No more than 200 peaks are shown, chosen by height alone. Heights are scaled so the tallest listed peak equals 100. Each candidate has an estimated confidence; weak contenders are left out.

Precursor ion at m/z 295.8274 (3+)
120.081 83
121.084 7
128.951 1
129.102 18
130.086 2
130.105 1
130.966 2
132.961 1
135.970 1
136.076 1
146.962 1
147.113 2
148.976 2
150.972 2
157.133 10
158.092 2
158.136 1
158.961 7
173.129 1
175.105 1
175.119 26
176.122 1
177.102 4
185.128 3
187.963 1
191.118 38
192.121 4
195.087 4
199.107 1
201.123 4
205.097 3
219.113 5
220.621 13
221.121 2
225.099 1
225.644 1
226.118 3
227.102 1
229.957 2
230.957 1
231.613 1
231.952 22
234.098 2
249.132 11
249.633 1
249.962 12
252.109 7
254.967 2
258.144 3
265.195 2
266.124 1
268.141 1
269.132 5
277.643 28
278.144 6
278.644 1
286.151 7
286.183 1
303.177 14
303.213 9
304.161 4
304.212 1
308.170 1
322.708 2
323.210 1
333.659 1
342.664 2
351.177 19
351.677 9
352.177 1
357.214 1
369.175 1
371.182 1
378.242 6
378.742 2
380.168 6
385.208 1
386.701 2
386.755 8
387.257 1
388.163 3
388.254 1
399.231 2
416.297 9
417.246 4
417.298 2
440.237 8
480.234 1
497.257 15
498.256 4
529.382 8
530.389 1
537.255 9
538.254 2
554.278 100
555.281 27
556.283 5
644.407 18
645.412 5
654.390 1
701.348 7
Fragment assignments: 175.119 y1+ +R, 303.177 y2+ +Q, 440.237 y3+ +H, 220.621 y3++, 497.257 y4+ +G, 249.132 y4++, 554.278 y5+ +G, 277.643 y5++, 701.348 y6+ +F, 351.177 y6++, 185.128 b2+ +IA, 158.092 y1-NH3+, 286.151 y2-NH3+, 480.234 y4-NH3+, 537.255 y5-NH3+, 269.132 y5-NH3++, 342.664 y6-NH3++, 157.133 a2+, 177.102 internal FG-CO, 191.118 internal AF-CO, 195.087 internal GH, 205.097 internal FG, 219.113 internal AF, 252.109 internal GGH, 266.124 internal HQ, 380.168 internal GGHQ, 120.081 F immonium, 121.084 F immonium isotope, 158.136 a2+ isotope, 176.122 y1+ isotope, 192.121 internal AF-CO isotope, 221.121 y3++ isotope, 249.633 y4++ isotope, 278.144 y5++ isotope, 278.644 y5++ 2nd isotope, 351.677 y6++ isotope, 352.177 y6++ 2nd isotope, 498.256 y4+ isotope, 538.254 y5-NH3+ isotope, 555.281 y5+ isotope, 556.283 y5+ 2nd isotope
Candidate: IAFGGHQR
Match confidence: very high
Calculated mass: 884.4617 Da; Precursor mass error: -1.5 ppm; Cleavages seen: 6 of 7; Organism: Homo sapiens

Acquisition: The sample was taken from Homo sapiens. Conditions of this sample: strain: Flp-In 293 T-REx; material: cells; genotype: BirA*-GR3KR SUMOylation-deficient glucocorticoid receptor (K277,293,703R), tetracycline-inducible; treatment: dexamethasone; time: 6 h; extract: Strep-Tactin biotin pull-down. The sample was digested using trypsin. Precursors were fragmented using HCD; instrument: LTQ Orbitrap Elite.